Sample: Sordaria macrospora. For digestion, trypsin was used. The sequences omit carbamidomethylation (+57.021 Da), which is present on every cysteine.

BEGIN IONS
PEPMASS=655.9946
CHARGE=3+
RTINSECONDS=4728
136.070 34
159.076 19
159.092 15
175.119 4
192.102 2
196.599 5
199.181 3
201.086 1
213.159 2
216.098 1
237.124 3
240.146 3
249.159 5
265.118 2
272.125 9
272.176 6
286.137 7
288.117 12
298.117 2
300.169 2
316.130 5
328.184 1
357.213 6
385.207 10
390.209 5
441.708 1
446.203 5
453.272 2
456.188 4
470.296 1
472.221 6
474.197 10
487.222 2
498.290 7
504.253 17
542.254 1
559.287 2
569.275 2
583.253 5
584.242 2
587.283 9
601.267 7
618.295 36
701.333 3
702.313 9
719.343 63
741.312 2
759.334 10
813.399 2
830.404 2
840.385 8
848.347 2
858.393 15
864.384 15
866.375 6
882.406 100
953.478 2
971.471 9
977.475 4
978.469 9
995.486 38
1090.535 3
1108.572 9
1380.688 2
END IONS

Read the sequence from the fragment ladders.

The neutral mass calculated from the precursor m/z 655.9946 and charge 3+ is 1964.962 Da.

y series, C-terminal residue first, counted from water plus a proton (19.018):
y1 175.119: +156.101 = R
y3 390.209: +215.090 = maybe N + T, or Q + S; order not shown
y4 504.253: +114.044 = N
y5 618.295: +114.042 = N
y6 719.343: +101.048 = T
y7 882.406: +163.063 = Y
y8 995.486: +113.080 = L/I
y9 1108.572: +113.086 = L/I
How far from the last y ion to MH+? 857.40 = an unresolved gap

b ladder as read from the N-terminus, with a proton (1.007) as the base:
b2 159.076: +158.069 = maybe A + S, or G + T; order not shown
b3 288.117: +129.041 = E
b4 474.197: +186.080 = W
b5 587.283: +113.086 = L/I
b7 759.334: +172.051 = maybe D + G; order not shown
b8 858.393: +99.059 = V
b9 971.471: +113.078 = L/I

Together the steps give <158.069>EWL<172.051>VLLYTNN<215.090>R, with each open stretch written as its mass. Mass does not tell L from I, so L stands for either.

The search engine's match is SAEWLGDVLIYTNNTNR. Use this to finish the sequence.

The gap of 158.069 is SA, calculated 158.069.
The gap of 172.051 is GD, calculated 172.048.
The gap of 215.090 is TN, calculated 215.091.
Peptide mass: 1964.959 Da (calculated).

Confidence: firm, 99%
Annotation:
- y1, 175.12
- y3, 390.21
- y4, 504.25
- y5, 618.30
- y6, 719.34
- y7, 882.41
- y7++, 441.71
- y8, 995.49
- y9, 1108.57
- b2, 159.08
- b3, 288.12
- b4, 474.20
- b5, 587.28
- b7, 759.33
- b8, 858.39
- b9, 971.47
- y4-NH3, 487.22
- y5-NH3, 601.27
- y6-H2O, 701.33
- y6-NH3, 702.31
- y7-H2O, 864.38
- y8-H2O, 977.48
- y8-NH3, 978.47
- b4-H2O, 456.19
- b5-H2O, 569.28
- b7-H2O, 741.31
- b8-H2O, 840.39
- b9-H2O, 953.48
- a4, 446.20
- a5, 559.29
- a8, 830.40
- AE internal, 201.09
- VL internal, 213.16
- TN internal, 216.10
- YT-CO internal, 237.12
- YT internal, 265.12
- GDV internal, 272.13
- WL-CO internal, 272.18
- LGD internal, 286.14
- EW-H2O internal, 298.12
- WL internal, 300.17
- EW internal, 316.13
- DVL internal, 328.18
- LGDV internal, 385.21
- WLGD internal, 472.22
- imm. W, 159.09